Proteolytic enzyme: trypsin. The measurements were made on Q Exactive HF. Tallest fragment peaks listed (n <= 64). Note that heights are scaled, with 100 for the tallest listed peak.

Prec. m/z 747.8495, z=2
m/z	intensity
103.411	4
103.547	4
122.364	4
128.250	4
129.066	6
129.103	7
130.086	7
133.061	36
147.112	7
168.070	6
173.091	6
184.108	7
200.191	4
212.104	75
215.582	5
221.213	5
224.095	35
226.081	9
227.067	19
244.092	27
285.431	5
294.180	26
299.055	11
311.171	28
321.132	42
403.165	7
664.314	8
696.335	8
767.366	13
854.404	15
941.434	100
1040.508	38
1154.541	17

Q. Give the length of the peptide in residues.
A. Residue count: 13.

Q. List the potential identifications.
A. DQPNVSSAC[+57.0215]LEFK (high, 99%)

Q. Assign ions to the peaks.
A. y1-H2O = 129.103, y1-NH3 = 130.086, y1 = 147.112, int(PN-CO) = 184.108, int(PN) = 212.104, b2-H2O = 226.081, b2-NH3 = 227.067, b2 = 244.092, y2 = 294.180, int(PNV) = 311.171, int(C[+57.0215]LE) = 403.165, y5 = 696.335, y6 = 767.366, y7 = 854.404, y8 = 941.434, y9 = 1040.508, y10 = 1154.541

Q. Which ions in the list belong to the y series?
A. y1, y2, y5, y6, y7, y8, y9 and y10.

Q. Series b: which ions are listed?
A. b2.